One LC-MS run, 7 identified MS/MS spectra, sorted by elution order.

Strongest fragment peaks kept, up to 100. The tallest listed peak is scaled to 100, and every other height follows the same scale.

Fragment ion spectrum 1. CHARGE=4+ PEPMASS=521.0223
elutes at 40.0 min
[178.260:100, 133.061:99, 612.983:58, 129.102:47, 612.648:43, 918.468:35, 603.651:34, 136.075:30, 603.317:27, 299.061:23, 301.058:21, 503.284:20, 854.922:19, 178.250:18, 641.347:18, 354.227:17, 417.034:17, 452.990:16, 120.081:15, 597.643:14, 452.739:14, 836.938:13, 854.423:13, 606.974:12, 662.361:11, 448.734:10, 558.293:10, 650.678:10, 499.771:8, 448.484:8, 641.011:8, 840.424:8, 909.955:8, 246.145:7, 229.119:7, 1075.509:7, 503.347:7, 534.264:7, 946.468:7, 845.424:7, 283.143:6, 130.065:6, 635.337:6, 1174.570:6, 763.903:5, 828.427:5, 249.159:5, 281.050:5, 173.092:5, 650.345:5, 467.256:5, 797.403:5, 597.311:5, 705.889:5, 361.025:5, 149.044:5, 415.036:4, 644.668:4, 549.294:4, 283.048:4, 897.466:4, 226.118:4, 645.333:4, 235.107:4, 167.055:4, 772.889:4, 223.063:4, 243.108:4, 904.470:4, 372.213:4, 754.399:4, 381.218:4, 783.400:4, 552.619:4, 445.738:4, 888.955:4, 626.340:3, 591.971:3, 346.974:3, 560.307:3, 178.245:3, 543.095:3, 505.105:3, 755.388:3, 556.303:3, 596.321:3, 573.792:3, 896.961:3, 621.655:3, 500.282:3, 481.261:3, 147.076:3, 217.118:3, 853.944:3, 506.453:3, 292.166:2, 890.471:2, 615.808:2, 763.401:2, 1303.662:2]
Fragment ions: 133.061 = y1; 612.983 = b15^3 13C; 612.648 = b15^3; 918.468 = b15^2; 136.075 = immonium Y; 120.081 = immonium F; 836.938 = b14^2; 662.361 = b6; 558.293 = b14^3; 650.678 = b16^3 13C; 909.955 = b15-17^2; 246.145 = y2; 229.119 = y2-17; 534.264 = b5; 283.143 = b3-17; 1174.570 = y9-17; 828.427 = b14-17^2; 650.345 = b16^3; 705.889 = b12^2; 226.118 = b2-17; 645.333 = b6-17; 243.108 = internal NGA; 372.213 = b7-18^2; 754.399 = b13-18^2; 381.218 = b7^2; 445.738 = b8^2; 560.307 = b10^2; 890.471 = b8; 763.401 = b13^2
Leading candidate: KNGAYKVETKKYDFYIN (prob. 99%)
Formula: C97H145N23O28 | Protein match: Cation-independent mannose-6-phosphate receptor (IGF2R, P11717) | Protein's organism: Homo sapiens | Stretches of unproven order: K1-Y5, T9-K10, K11-Y12

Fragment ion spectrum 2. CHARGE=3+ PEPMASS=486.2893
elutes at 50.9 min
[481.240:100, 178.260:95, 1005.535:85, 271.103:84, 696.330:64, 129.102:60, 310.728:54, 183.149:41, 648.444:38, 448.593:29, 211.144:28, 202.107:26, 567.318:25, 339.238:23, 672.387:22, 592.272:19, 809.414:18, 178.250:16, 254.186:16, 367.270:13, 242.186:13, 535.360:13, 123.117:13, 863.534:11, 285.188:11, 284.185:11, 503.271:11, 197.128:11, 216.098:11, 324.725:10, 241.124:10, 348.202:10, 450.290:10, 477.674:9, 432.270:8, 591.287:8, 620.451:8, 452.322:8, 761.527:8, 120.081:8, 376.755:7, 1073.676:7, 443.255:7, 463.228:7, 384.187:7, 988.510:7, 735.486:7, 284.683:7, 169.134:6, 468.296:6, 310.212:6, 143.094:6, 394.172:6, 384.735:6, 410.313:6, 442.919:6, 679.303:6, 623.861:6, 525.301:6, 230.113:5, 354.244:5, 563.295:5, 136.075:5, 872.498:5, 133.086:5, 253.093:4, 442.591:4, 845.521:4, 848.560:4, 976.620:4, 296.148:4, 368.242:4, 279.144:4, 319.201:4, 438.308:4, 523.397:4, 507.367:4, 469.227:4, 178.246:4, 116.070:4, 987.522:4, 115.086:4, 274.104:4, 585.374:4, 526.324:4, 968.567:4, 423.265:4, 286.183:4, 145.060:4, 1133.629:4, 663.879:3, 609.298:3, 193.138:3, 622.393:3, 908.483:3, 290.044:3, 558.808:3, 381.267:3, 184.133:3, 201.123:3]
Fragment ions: 481.240 = y4; 1005.535 = y9; 271.103 = y2; 696.330 = y6; 183.149 = a2; 648.444 = b6; 448.593 = y12^3; 211.144 = b2; 567.318 = y10^2; 339.238 = internal PLK; 672.387 = y12^2; 592.272 = y5-17; 809.414 = y7; 242.186 = internal LK; 535.360 = internal PLKPV; 503.271 = y9^2; 197.128 = internal PV; 216.098 = internal SQ; 324.725 = b6^2; 241.124 = y4^2; 348.202 = internal PIH; 591.287 = y5-18; 620.451 = a6; 452.322 = b4; 761.527 = b7; 1073.676 = b10; 463.228 = y4-18; 384.187 = y3; 988.510 = y9-17; 169.134 = internal PV-28; 310.212 = internal PVI; 679.303 = y6-17; 623.861 = y11^2; 525.301 = internal PVISQ; 253.093 = y2-18; 848.560 = b8; 976.620 = b9; 296.148 = y5-18^2; 438.308 = internal LKPV; 987.522 = y9-18; 585.374 = b11-17^2; 1133.629 = y10; 663.879 = y12-17^2; 609.298 = y5; 908.483 = y8; 558.808 = y10-17^2; 381.267 = b7^2; 201.123 = internal IS
Leading candidate: LPLKPVISQPIHD (prob. 99%)
Formula: C68H113N17O18 | Protein match: Nuclear factor NF-kappa-B p100 subunit (NFKB2, Q00653) | Protein's organism: Homo sapiens | Stretches of unproven order: H12-D13

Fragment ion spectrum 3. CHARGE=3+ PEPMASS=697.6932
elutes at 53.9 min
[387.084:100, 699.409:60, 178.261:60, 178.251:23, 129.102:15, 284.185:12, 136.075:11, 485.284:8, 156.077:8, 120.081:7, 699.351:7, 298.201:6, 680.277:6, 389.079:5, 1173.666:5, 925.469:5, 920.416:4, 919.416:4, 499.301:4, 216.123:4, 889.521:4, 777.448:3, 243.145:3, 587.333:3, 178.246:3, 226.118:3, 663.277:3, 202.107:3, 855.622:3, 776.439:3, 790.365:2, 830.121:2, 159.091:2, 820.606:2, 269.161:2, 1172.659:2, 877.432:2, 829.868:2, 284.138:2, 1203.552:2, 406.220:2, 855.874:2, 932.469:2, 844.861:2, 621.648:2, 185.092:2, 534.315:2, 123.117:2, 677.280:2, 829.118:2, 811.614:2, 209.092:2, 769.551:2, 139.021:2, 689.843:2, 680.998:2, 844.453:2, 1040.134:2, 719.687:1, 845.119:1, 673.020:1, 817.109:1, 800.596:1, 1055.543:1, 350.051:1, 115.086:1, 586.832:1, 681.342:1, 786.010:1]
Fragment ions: 156.077 = y1; 120.081 = immonium F; 920.416 = b8 13C; 919.416 = b8; 889.521 = y7; 243.145 = b2; 226.118 = b2-17; 776.439 = y6; 159.091 = immonium W; 269.161 = y2; 1172.659 = y9; 406.220 = y3; 534.315 = y4; 586.832 = y9^2
Leading candidate: KNPSFSEEPWLEIKHLH (prob. 90%)
Formula: C97H143N25O27 | Protein match: Nesprin-2 (SYNE2, Q8WXH0) | Protein's organism: Homo sapiens | Stretches of unproven order: K1-N2, P3-E8, P9-W10, E12-I13

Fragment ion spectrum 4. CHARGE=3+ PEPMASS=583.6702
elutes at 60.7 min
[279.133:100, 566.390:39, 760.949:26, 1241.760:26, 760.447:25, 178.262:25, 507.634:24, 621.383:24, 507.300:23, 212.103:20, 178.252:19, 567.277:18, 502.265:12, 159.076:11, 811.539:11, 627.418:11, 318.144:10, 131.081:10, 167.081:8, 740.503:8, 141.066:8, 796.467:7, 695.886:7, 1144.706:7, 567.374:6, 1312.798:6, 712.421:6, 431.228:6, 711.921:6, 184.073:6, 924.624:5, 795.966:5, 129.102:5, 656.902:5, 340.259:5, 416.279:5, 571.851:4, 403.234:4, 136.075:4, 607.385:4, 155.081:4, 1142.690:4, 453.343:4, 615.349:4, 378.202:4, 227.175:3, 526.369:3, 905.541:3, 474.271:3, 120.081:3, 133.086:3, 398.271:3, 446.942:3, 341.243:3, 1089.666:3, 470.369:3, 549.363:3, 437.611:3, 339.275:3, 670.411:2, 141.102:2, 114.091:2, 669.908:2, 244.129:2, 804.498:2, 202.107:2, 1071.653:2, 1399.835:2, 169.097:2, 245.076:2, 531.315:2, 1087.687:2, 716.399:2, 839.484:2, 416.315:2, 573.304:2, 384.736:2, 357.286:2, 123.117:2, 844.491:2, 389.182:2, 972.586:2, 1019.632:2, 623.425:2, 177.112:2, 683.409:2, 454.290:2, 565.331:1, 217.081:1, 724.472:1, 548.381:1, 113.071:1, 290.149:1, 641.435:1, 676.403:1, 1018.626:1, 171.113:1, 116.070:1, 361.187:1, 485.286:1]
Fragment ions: 279.133 = y2; 760.949 = y14^2 13C; 760.447 = y14^2; 507.634 = y14^3 13C; 507.300 = y14^3; 212.103 = b3-18; 502.265 = internal PGYLA; 159.076 = b2; 318.144 = internal PGY; 131.081 = a2; 141.066 = b2-18; 796.467 = y15^2 13C; 712.421 = y13^2 13C; 431.228 = y4-18; 711.921 = y13^2; 795.966 = y15^2; 136.075 = immonium Y; 615.349 = internal PGYLAI; 378.202 = y3; 905.541 = y8; 1089.666 = y10; 804.498 = y7; 1071.653 = y10-18; 839.484 = y16^2; 389.182 = internal APGY; 1019.632 = y9 13C; 683.409 = y12^2; 676.403 = y6; 1018.626 = y9
Leading candidate: ASAPGYLAITKKVAVPY (prob. 99%)
Formula: C83H133N19O22 | Protein match: Carboxypeptidase E (CPE, P16870) | Protein's organism: Homo sapiens | Stretches of unproven order: Y6-L7, K12-A14, P16-Y17

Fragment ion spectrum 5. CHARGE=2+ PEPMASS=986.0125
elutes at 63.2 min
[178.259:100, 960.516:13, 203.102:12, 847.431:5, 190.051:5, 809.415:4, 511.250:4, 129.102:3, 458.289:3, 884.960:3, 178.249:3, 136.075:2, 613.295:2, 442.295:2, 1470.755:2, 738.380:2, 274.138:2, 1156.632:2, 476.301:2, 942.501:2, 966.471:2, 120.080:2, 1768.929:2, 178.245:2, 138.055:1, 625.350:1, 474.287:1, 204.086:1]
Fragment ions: 960.516 = b9; 203.102 = y2; 847.431 = b8; 511.250 = internal PVAQD; 884.960 = b17^2; 136.075 = immonium Y; 1470.755 = b14; 274.138 = y3; 1156.632 = b11; 942.501 = b9-18; 1768.929 = b17
Leading candidate: ELNGAYKAIPVAQDLNAPS (prob. 90%)
Formula: C87H139N23O29 | Protein match: Osteopontin (SPP1, P10451) | Protein's organism: Homo sapiens | Stretches of unproven order: E1-A8, P10-V11, A12-D14, L15-N16, P18-S19

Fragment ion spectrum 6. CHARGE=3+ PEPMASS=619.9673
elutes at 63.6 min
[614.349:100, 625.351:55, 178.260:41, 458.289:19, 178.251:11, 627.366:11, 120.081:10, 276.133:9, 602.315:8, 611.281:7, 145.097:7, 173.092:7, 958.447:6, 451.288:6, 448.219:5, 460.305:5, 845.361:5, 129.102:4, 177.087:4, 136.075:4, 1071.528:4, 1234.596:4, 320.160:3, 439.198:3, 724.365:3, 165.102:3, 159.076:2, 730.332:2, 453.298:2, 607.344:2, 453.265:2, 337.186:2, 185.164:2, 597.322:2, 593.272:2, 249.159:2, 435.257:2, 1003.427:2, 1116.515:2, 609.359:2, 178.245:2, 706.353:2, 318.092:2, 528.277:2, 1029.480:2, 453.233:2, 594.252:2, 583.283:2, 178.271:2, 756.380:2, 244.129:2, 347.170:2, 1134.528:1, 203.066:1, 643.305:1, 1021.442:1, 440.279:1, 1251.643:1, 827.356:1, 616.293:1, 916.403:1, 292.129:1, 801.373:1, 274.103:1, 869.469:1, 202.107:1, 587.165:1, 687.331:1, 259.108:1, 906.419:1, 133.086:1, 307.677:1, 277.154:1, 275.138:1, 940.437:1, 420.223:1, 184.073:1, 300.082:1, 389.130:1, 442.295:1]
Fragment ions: 120.081 = immonium F; 611.281 = b5; 145.097 = a2; 173.092 = b2; 448.219 = b4; 177.087 = y2; 136.075 = immonium Y; 320.160 = b3; 724.365 = b6; 159.076 = y2-18; 593.272 = b5-18; 1003.427 = y10-18; 1116.515 = y11-18; 706.353 = b6-18; 594.252 = b5-17; 583.283 = a5; 1134.528 = y11; 1021.442 = y10; 1251.643 = b11; 274.103 = y3-18; 906.419 = y9; 420.223 = a4
Leading candidate: TAFQYIIDNKGIDSDAS (prob. 99%)
Formula: C81H124N20O30 | Protein match: Cathepsin S (CTSS, P25774) | Protein's organism: Homo sapiens | Stretches of unproven order: T1-A2, N9-G11, I12-D15, A16-S17

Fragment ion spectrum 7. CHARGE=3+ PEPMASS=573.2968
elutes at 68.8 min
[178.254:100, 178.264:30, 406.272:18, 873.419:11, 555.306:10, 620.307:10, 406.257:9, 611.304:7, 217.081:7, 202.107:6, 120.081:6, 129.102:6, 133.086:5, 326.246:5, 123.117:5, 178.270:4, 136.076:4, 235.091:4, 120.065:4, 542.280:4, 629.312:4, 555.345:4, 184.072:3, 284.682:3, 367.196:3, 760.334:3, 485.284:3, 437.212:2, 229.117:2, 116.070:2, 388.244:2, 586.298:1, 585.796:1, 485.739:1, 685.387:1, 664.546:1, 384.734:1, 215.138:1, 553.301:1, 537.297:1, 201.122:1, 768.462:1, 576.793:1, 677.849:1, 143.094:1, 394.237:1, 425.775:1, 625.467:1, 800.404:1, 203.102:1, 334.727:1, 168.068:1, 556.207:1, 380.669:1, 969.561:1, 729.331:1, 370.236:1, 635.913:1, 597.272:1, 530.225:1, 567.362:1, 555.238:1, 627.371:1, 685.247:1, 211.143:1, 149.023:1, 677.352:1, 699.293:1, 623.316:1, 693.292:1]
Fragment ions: 873.419 = b7; 620.307 = b11-18^2; 217.081 = b2; 136.076 = immonium Y; 235.091 = y2; 120.065 = y1; 542.280 = b9^2; 629.312 = b11^2; 760.334 = b6; 437.212 = b7^2; 586.298 = b10^2 13C; 585.796 = b10^2; 485.739 = b8^2; 576.793 = b10-18^2; 380.669 = b6^2; 597.272 = b5
Leading candidate: DTSRHYLPLSSILDT (prob. 99%)
Formula: C75H120N20O26 | Protein match: Beta-hexosaminidase subunit alpha (HEXA, P06865) | Protein's organism: Homo sapiens | Stretches of unproven order: D1-T2, S3-H5

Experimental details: Source species: Homo sapiens. Sample details: material: brain tumor tissue; clinical group: medulloblastoma; extract: HLA class II immunoprecipitation (Tü39 and L243). Enzyme: none (no digestion step). Peptides were fragmented with HCD and the spectra were recorded on Orbitrap Fusion Lumos.